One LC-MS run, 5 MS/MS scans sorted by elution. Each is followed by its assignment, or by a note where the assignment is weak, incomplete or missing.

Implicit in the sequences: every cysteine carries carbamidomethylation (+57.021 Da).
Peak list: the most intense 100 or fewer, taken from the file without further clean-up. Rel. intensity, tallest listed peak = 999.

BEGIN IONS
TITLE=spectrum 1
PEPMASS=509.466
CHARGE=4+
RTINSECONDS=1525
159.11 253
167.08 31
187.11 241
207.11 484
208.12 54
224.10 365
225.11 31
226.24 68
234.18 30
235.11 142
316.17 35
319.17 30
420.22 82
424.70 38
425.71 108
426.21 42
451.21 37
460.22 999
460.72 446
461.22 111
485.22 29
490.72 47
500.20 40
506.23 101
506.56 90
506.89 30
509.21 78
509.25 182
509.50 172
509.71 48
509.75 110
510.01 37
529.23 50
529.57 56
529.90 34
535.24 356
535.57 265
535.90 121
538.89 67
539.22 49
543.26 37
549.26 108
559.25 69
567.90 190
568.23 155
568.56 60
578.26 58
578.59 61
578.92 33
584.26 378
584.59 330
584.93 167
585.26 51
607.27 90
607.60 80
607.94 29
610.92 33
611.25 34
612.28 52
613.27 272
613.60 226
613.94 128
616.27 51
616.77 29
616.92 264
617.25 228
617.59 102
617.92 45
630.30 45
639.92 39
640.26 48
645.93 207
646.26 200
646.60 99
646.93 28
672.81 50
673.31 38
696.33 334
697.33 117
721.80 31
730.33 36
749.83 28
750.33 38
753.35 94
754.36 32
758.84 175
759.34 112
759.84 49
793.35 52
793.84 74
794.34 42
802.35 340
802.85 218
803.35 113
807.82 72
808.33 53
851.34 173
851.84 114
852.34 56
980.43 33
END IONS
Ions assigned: y5 = 543.26, y6 = 630.30, y13++ = 721.80, y15++ = 807.82, y15+++ = 538.89, y16++ = 851.34, y16+++ = 567.90, y17+++ = 616.92, y18+++ = 645.93, b2 = 187.11, y6-H2O = 612.28, y6-NH3 = 613.27, y7-NH3 = 750.33, y10-H3PO4 = 980.43, y10-H3PO4++ = 490.72, y11-H3PO4++ = 559.25, y12-H3PO4++ = 616.27, y13-H3PO4++ = 672.81, y14-H3PO4++ = 730.33, y15-H3PO4++ = 758.84, y16-H3PO4++ = 802.35, b3-H2O = 316.17, b5-H2O = 460.22, a2 = 159.11, int SF-CO = 207.11, int SF = 235.11, int SF-CO isotope = 208.12, b5-H2O isotope = 461.22, y15+++ isotope = 539.22, y16+++ isotope = 568.23, y16+++ 2nd isotope = 568.56, y12-H3PO4++ isotope = 616.77, y17+++ isotope = 617.25, y17+++ 2nd isotope = 617.59, y17+++ 3rd isotope = 617.92, y18+++ isotope = 646.26, y18+++ 2nd isotope = 646.60, y18+++ 3rd isotope = 646.93, y13-H3PO4++ isotope = 673.31, y15-H3PO4++ isotope = 759.34, y15-H3PO4++ 2nd isotope = 759.84, y16-H3PO4++ isotope = 802.85, y16-H3PO4++ 2nd isotope = 803.35, y15++ isotope = 808.33, y16++ isotope = 851.84, y16++ 2nd isotope = 852.34
Match: VSFSGDLNHS[+79.9663]GSHSGSHSR
Estimated probability: 50%
Next best: VSFSGDLNHSGS[+79.9663]HSGSHSR - 45%
Measured neutral mass: 2033.835 Da

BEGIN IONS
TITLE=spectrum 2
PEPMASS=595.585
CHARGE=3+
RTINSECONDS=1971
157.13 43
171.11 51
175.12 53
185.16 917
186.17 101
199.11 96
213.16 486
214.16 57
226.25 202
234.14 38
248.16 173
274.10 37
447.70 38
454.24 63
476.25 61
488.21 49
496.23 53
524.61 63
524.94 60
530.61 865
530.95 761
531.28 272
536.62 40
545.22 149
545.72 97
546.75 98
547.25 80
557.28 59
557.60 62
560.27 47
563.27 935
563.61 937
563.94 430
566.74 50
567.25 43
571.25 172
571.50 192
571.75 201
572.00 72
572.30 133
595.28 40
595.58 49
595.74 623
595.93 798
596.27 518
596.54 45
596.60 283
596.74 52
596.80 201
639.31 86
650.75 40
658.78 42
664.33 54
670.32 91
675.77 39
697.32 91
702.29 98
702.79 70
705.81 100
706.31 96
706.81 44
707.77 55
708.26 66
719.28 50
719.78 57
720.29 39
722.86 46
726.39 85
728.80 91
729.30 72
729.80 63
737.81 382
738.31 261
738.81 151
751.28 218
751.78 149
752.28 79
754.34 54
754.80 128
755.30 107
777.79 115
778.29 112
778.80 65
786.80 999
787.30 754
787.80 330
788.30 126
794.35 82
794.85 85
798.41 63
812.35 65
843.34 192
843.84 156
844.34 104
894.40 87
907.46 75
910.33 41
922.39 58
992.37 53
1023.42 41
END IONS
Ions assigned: y2 = 248.16, y7 = 910.33, y8 = 1023.42, y11++ = 707.77, y12++ = 751.28, y13++ = 786.80, y14++ = 843.34, b2 = 213.16, y5-H3PO4 = 560.27, y6-H3PO4 = 697.32, y7-H3PO4 = 812.35, y11-H3PO4++ = 658.78, y11-CH4SO++ = 675.77, y12-H3PO4++ = 702.29, y12-CH4SO++ = 719.28, y13-H3PO4++ = 737.81, y13-CH4SO++ = 754.80, y13-H2O++ = 777.79, y14-H3PO4++ = 794.35, a2 = 185.16, p+++ = 595.58, int ASD = 274.10, a2 isotope = 186.17, b2 isotope = 214.16, y12-H3PO4++ isotope = 702.79, y11++ isotope = 708.26, y12-CH4SO++ isotope = 719.78, y12-CH4SO++ 2nd isotope = 720.29, y13-H3PO4++ isotope = 738.31, y13-H3PO4++ 2nd isotope = 738.81, y12++ isotope = 751.78, y12++ 2nd isotope = 752.28, y13-CH4SO++ isotope = 755.30, y13-H2O++ isotope = 778.29, y13-H2O++ 2nd isotope = 778.80, y13++ isotope = 787.30, y13++ 2nd isotope = 787.80, y13++ 3rd isotope = 788.30, y14-H3PO4++ isotope = 794.85, y14++ isotope = 843.84, y14++ 2nd isotope = 844.34
Match: VLASDM[+15.9949]ELDHS[+79.9663]NETK
Estimated probability: 95%
Modified residues: oxidation on M6 and phosphorylation on S11; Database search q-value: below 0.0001; Measured neutral mass: 1783.733 Da

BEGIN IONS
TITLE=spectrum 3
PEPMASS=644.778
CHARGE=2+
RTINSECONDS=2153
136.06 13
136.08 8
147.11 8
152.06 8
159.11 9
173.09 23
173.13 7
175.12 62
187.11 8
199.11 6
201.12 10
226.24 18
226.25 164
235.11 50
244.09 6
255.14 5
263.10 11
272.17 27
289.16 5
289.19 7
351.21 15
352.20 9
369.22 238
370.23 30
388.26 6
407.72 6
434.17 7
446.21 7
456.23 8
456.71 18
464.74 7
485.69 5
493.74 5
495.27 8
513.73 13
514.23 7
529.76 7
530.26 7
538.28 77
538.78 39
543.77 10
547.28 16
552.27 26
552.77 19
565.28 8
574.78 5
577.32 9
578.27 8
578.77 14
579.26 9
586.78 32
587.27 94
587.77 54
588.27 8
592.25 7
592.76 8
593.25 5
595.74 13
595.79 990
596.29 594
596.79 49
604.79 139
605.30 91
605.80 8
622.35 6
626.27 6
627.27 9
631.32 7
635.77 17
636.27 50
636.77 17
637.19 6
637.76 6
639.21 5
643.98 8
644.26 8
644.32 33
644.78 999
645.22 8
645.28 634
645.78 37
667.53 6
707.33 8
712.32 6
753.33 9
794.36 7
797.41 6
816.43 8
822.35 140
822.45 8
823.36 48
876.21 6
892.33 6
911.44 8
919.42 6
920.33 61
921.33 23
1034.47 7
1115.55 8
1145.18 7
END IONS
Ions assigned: y1 = 175.12, y2 = 272.17, y3 = 369.22, y7++ = 456.71, y8++ = 513.73, y9++ = 587.27, b2 = 263.10, b4 = 434.17, b6 = 753.33, b7 = 920.33, y2-NH3 = 255.14, y3-H2O = 351.21, y3-NH3 = 352.20, y7-H3PO4++ = 407.72, y8-H3PO4++ = 464.74, y9-H3PO4++ = 538.28, b7-H3PO4 = 822.35, a2 = 235.11, a7 = 892.33, p-H3PO4++ = 595.79, p-H2O++ = 635.77, p-NH3++ = 636.27, p++ = 644.78, Y immonium = 136.08, y3 isotope = 370.23, y8++ isotope = 514.23, y9-H3PO4++ isotope = 538.78, y9++ isotope = 587.77, y9++ 2nd isotope = 588.27, p-H3PO4++ isotope = 596.29, p-H3PO4++ 2nd isotope = 596.79, p-NH3++ isotope = 636.77, p++ isotope = 645.28, p++ 2nd isotope = 645.78, b7-H3PO4 isotope = 823.36, b7 isotope = 921.33
Match: DFNGYRS[+79.9663]PPR
Estimated probability: 99%
Modified residues: phosphorylation on S7; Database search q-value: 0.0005; Measured neutral mass: 1287.541 Da

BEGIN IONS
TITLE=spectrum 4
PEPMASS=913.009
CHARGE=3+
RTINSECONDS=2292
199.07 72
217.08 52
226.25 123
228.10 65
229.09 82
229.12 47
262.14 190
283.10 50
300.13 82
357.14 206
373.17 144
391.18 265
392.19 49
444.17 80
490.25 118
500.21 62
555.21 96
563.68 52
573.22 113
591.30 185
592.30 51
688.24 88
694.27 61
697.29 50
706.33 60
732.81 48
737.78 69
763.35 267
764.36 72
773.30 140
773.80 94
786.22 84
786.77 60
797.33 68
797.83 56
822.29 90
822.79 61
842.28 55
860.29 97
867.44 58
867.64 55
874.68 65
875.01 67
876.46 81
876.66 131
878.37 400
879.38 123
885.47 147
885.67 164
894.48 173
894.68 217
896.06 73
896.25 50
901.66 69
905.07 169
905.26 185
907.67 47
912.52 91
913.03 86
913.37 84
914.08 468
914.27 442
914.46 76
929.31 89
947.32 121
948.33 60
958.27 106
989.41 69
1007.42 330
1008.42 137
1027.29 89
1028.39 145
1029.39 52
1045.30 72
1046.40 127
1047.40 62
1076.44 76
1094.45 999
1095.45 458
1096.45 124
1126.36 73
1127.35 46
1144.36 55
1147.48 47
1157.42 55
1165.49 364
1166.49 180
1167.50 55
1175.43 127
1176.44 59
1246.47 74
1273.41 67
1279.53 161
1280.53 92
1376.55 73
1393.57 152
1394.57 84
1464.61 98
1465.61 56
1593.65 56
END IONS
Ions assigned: y2 = 262.14, y3 = 391.18, y4 = 490.25, y5 = 591.30, y6 = 706.33, y7 = 763.35, y8 = 878.37, y9 = 1007.42, y10 = 1094.45, y11 = 1165.49, y12 = 1279.53, y13 = 1393.57, y13++ = 697.29, y14 = 1464.61, y14++ = 732.81, y15 = 1593.65, y15++ = 797.33, b7 = 786.22, b9 = 958.27, b10 = 1045.30, b11 = 1144.36, b12 = 1273.41, y3-H2O = 373.17, y9-H2O = 989.41, y10-H2O = 1076.44, y11-H2O = 1147.48, y13-NH3 = 1376.55, b3-H3PO4 = 228.10, b4-H3PO4 = 357.14, b5-H3PO4 = 444.17, b6-H3PO4 = 573.22, b7-H3PO4 = 688.24, b9-H3PO4 = 860.29, b10-H3PO4 = 947.32, b10-H2O = 1027.29, b11-H3PO4 = 1046.40, b11-H2O = 1126.36, b12-H3PO4 = 1175.43, b13-H3PO4 = 1246.47, int ES-H2O = 199.07, int ES = 217.08, int NN = 229.09, int VE = 229.12, int ANN = 300.13, y3 isotope = 392.19, y5 isotope = 592.30, y15++ isotope = 797.83, y8 isotope = 879.38, b10-H3PO4 isotope = 948.33, y9 isotope = 1008.42, b11-H3PO4 isotope = 1047.40, y10 isotope = 1095.45, y10 2nd isotope = 1096.45, b11-H2O isotope = 1127.35, y11 isotope = 1166.49, y11 2nd isotope = 1167.50, b12-H3PO4 isotope = 1176.44, y12 isotope = 1280.53, y13 isotope = 1394.57, y14 isotope = 1465.61
Match: SAS[+79.9663]ESEDGDSVEANNASEDGDTVEDK
Estimated probability: 60%
Next best: S[+79.9663]ASESEDGDSVEANNASEDGDTVEDK - 40%
Measured neutral mass: 2736.005 Da

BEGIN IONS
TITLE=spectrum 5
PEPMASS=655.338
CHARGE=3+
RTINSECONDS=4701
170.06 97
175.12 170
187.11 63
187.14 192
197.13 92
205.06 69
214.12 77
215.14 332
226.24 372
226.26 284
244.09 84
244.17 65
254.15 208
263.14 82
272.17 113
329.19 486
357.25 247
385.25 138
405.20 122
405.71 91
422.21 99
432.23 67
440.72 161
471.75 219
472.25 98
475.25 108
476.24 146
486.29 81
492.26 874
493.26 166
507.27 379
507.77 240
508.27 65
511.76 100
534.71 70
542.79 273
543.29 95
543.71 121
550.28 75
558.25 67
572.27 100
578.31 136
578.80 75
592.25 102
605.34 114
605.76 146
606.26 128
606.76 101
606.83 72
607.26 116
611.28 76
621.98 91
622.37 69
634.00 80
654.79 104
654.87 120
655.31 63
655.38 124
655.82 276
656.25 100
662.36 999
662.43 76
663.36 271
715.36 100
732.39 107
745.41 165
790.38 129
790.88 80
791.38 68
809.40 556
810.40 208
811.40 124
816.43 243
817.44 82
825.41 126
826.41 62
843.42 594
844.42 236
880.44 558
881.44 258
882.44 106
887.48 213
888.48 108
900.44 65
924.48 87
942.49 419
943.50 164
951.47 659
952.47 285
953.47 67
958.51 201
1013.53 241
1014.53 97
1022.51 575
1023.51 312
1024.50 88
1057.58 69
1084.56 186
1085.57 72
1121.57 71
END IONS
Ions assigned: y1 = 175.12, y2 = 272.17, y3 = 329.19, y4 = 492.26, y5 = 605.34, y6 = 662.36, y7 = 809.40, y7++ = 405.20, y8 = 880.44, y8++ = 440.72, y9 = 951.47, y9++ = 476.24, y10 = 1022.51, y10++ = 511.76, y11 = 1121.57, y16++ = 790.38, b2 = 215.14, b4 = 385.25, b5 = 486.29, b8 = 715.36, b9 = 843.42, b10 = 942.49, b11 = 1013.53, b12 = 1084.56, y8-CH4SO = 816.43, y9-CH4SO = 887.48, y10-CH4SO = 958.51, y11-CH4SO = 1057.58, b2-H2O = 197.13, b3-H2O = 254.15, b9-H2O = 825.41, b10-H2O = 924.48, a2 = 187.14, a3 = 244.17, a4 = 357.25, p-CH4SO+++ = 634.00, int M[+15.9949]G = 205.06, int AAA = 214.12, int DQ = 244.09, y7++ isotope = 405.71, y4 isotope = 493.26, y6 isotope = 663.36, y16++ isotope = 790.88, y16++ 2nd isotope = 791.38, y7 isotope = 810.40, y7 2nd isotope = 811.40, y8-CH4SO isotope = 817.44, b9-H2O isotope = 826.41, b9 isotope = 844.42, y8 isotope = 881.44, y8 2nd isotope = 882.44, y9-CH4SO isotope = 888.48, b10 isotope = 943.50, y9 isotope = 952.47, y9 2nd isotope = 953.47, b11 isotope = 1014.53, y10 isotope = 1023.51, b12 isotope = 1085.57
Match: LTGITGGDQVAAAM[+15.9949]GIYGPR
Estimated probability: 99%
Modified residues: oxidation on M14; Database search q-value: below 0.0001; Measured neutral mass: 1962.992 Da

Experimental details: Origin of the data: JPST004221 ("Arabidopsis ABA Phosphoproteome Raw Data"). The sample was sourced from Arabidopsis thaliana. Proteins were digested with trypsin. Instrument = Q Exactive; fragmentation = HCD.